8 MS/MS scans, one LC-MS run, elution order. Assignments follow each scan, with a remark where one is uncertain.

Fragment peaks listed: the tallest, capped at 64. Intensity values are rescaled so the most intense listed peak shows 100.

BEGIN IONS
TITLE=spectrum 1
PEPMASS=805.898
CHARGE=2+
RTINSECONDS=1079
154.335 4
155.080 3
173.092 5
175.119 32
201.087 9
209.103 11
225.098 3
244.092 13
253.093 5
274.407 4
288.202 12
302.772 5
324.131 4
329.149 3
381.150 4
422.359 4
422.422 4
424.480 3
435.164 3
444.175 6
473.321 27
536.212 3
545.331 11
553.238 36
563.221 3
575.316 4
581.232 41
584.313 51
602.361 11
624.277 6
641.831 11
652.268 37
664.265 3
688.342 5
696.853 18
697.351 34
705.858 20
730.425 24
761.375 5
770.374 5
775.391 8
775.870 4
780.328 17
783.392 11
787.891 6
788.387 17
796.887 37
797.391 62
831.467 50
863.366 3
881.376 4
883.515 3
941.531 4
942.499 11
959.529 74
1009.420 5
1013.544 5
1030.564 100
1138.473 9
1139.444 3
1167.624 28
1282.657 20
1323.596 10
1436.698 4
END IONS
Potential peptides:
- AEQDHAQTQEK(+57.02)LR	very likely
Share of listed intensity explained: 89%; Cleavages seen: 12 of 12
Labelled peaks: 175.119: y1, 288.202: y2, 473.321: y3, 602.361: y4, 730.425: y5, 831.467: y6, 959.529: y7, 1030.564: y8, 1167.624: y9, 584.313: y9++, 1282.657: y10, 641.831: y10++, 705.858: y11++, 770.374: y12++, 201.087: b2, 329.149: b3, 444.175: b4, 581.232: b5, 652.268: b6, 780.328: b7, 881.376: b8, 1009.420: b9, 1138.473: b10, 1323.596: b11, 1436.698: b12, 941.531: y7-H2O, 942.499: y7-NH3, 1013.544: y8-NH3, 575.316: y9-H2O++, 696.853: y11-H2O++, 697.351: y11-NH3++, 761.375: y12-H2O++, 563.221: b5-H2O, 863.366: b8-H2O, 173.092: a2, 553.238: a5, 624.277: a6, 796.887: precursor-H2O++, 797.391: precursor-NH3++, 209.103: internal HA, 225.098: internal DH-CO, 244.092: internal QD, 253.093: internal DH, 324.131: internal DHA, 381.150: internal QDH

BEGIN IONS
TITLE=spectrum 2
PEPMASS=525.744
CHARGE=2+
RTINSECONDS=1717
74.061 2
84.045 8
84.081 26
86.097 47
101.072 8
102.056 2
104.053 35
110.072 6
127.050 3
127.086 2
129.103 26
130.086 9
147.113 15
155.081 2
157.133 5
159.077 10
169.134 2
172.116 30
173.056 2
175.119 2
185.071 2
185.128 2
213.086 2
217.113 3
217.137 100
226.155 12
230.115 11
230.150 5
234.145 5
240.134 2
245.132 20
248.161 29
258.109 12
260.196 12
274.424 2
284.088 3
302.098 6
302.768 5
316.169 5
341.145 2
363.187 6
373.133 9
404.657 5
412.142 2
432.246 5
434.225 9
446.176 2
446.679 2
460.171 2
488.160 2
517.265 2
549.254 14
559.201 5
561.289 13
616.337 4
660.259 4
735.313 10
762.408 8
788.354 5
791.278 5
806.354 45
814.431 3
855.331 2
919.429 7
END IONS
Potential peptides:
- MLAE(+57.02)DADTK	likely
Labelled peaks: 147.113: y1, 248.161: y2, 363.187: y3, 434.225: y4, 549.254: y5, 735.313: y6, 806.354: y7, 919.429: y8, 245.132: b2, 316.169: b3, 129.103: y1-H2O, 130.086: y1-NH3, 230.150: y2-H2O, 217.137: a2, 157.133: internal LA-CO, 185.128: internal LA, 230.115: internal AE(+57.02)-CO, 258.109: internal AE(+57.02), 284.088: internal E(+57.02)D-H2O, 302.098: internal E(+57.02)D, 373.133: internal AE(+57.02)D, 488.160: internal E(+57.02)DAD, 74.061: imm T, 84.081: imm K-NH3, 86.097: imm L/I, 104.053: imm M

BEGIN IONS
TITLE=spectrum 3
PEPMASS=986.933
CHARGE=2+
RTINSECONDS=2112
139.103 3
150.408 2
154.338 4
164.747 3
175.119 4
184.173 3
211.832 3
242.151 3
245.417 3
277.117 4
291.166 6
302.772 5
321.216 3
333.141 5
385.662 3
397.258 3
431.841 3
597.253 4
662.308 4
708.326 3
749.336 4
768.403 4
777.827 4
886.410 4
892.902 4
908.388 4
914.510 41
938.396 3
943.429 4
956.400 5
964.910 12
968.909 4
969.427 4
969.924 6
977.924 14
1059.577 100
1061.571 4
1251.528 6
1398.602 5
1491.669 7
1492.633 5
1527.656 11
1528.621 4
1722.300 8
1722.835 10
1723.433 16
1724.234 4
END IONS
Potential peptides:
- TSSGIEFNTAGHSNQESGK + a sodium ion in place of a proton (+21.982 Da) (site open)	very likely
Labelled peaks: 291.166: y3, 662.308: y6, 749.336: y7, 886.410: y8, 943.429: y9, 1527.656: y14, 892.902: y17++, 333.141: b4, 597.253: b6, 977.924: precursor-H2O++

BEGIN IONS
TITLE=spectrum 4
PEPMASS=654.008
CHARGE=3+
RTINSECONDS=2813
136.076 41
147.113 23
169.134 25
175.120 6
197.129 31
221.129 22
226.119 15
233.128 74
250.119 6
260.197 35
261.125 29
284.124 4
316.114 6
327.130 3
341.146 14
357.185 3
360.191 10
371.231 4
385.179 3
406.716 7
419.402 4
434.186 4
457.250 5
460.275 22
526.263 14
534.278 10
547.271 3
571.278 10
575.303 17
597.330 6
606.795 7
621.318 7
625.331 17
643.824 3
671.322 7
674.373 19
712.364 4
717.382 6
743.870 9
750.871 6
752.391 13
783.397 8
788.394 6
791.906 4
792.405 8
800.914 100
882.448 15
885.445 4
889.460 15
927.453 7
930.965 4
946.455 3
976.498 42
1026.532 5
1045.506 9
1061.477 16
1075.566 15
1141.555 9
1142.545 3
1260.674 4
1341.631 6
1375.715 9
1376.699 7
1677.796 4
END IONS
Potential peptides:
- VPYPQDK(+57.02)VSSQVDAEIK	very likely
Share of listed intensity explained: 80%; Cleavages seen: 14 of 16
Labelled peaks: 147.113: y1, 260.197: y2, 460.275: y4, 575.303: y5, 674.373: y6, 889.460: y8, 976.498: y9, 1075.566: y10, 1260.674: y11, 1375.715: y12, 752.391: y13++, 800.914: y14++, 534.278: y14+++, 882.448: y15++, 930.965: y16++, 197.129: b2, 360.191: b3, 457.250: b4, 885.445: b7, 643.824: b11++, 750.871: b13++, 371.231: y3-H2O, 743.870: y13-NH3++, 791.906: y14-H2O++, 792.405: y14-NH3++, 1141.555: b10-NH3, 571.278: b10-NH3++, 169.134: a2, 226.119: internal PQ, 233.128: internal PY-CO, 261.125: internal PY, 316.114: internal DAE, 341.146: internal PQD, 526.263: internal PQDK(+57.02), 625.331: internal PQDK(+57.02)V, 712.364: internal PQDK(+57.02)VS, 136.076: imm Y

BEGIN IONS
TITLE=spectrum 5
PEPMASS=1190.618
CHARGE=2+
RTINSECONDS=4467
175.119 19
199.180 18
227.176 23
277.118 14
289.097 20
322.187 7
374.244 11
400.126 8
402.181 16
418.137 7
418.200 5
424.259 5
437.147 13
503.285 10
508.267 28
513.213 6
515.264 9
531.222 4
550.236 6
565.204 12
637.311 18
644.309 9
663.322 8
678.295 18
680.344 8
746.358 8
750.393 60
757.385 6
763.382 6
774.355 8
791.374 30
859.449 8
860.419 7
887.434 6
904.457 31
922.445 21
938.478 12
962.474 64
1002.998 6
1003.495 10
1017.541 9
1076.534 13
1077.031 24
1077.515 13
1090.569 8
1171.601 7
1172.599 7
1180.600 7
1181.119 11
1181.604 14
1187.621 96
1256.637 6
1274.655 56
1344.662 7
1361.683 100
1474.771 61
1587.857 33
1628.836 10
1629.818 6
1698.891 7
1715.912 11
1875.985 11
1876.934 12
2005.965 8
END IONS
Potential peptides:
- LIFEC(+57.02)QLLSSPKPDIEWFR isolated at M+2	near certain
Share of listed intensity explained: 83%; Cleavages seen: 16 of 18
Labelled peaks: 175.119: y1, 322.187: y2, 508.267: y3, 637.311: y4, 750.393: y5, 962.474: y7, 1090.569: y8, 1187.621: y9, 1274.655: y10, 1361.683: y11, 1474.771: y12, 1587.857: y13, 1715.912: y14, 938.478: y15++, 1002.998: y16++, 1076.534: y17++, 227.176: b2, 374.244: b3, 503.285: b4, 663.322: b5, 791.374: b6, 904.457: b7, 1017.541: b8, 1628.836: b14, 1256.637: y10-H2O, 1344.662: y11-NH3, 1698.891: y14-NH3, 774.355: b6-NH3, 887.434: b7-NH3, 199.180: a2, 763.382: a6, 1180.600: precursor-H2O++, 277.118: internal FE, 289.097: internal C(+57.02)Q, 400.126: internal EC(+57.02)Q-H2O, 402.181: internal C(+57.02)QL, 418.137: internal EC(+57.02)Q, 437.147: internal FEC(+57.02), 515.264: internal C(+57.02)QLL, 531.222: internal EC(+57.02)QL, 550.236: internal IFEC(+57.02), 565.204: internal FEC(+57.02)Q, 1003.495: y16++ iso1, 1077.031: y17++ iso1

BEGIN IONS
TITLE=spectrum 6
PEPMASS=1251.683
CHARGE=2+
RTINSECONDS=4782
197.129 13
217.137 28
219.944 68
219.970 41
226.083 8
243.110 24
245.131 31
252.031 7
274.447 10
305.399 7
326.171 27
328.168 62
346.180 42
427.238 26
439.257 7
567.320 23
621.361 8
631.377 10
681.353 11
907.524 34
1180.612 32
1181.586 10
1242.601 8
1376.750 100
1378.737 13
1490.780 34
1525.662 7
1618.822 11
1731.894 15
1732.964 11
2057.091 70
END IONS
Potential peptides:
- MITVPVELQNPVSADYLLTLER isolated at M+1	very likely
Share of listed intensity explained: 69%; Cleavages seen: 8 of 21
Labelled peaks: 631.377: y5, 907.524: y7, 1180.612: y10, 1376.750: y12, 1490.780: y13, 2057.091: y18, 245.131: b2, 346.180: b3, 328.168: b3-H2O, 427.238: b4-H2O, 217.137: a2, 197.129: internal VP, 243.110: internal QN, 326.171: internal PVE, 439.257: internal PVEL, 681.353: internal PVELQN

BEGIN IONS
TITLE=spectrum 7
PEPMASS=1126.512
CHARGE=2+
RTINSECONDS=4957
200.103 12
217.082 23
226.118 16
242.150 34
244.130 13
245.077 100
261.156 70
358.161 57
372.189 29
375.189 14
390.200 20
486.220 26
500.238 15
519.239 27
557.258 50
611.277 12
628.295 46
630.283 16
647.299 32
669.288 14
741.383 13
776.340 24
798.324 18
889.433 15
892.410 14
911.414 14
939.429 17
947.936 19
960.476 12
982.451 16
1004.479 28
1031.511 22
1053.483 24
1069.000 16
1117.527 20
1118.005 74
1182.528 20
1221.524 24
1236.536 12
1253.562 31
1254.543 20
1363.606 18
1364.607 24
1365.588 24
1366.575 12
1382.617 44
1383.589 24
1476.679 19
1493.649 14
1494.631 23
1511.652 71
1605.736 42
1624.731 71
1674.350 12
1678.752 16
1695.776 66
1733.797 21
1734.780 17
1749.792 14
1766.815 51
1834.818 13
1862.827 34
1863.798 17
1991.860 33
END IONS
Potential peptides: no confident match

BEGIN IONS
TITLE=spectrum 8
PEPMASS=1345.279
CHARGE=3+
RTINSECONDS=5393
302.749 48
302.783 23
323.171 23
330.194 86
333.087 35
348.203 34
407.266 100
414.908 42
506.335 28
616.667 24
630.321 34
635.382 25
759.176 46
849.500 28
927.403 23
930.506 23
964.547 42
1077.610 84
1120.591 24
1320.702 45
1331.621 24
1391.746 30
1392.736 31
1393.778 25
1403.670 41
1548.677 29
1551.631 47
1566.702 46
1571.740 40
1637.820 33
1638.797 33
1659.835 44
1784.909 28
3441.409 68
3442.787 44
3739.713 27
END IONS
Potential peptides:
- HPLPPQLFNDDEYC(+57.02)GDYDAFDMANEIDTLEVFLK isolated at M+2	very likely
Share of listed intensity explained: 55%; Cleavages seen: 14 of 33
Labelled peaks: 407.266: y3, 506.335: y4, 635.382: y5, 849.500: y7, 964.547: y8, 1077.610: y9, 1320.702: y11, 1391.746: y12, 1637.820: y14, 1784.909: y15, 1551.631: y26++, 348.203: b3, 930.506: b8, 1403.670: b12, 1566.702: b13, 330.194: b3-H2O, 323.171: internal PPQ, 333.087: internal C(+57.02)GD

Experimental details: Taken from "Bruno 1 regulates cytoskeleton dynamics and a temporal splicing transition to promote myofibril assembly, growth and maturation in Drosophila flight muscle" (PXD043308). Taxonomy: Drosophila melanogaster. Dissected flight muscle (30 flies per sample) processed with iST kit (trypsin); peptides separated on 25 cm C18 nanoLC column, 100 min gradient; Q Exactive HF, data-dependent top-10 acquisition, label-free. Sample details: material: flight muscle. Digest: trypsin. Fragmentation was carried out by HCD, with Q Exactive HF as the instrument.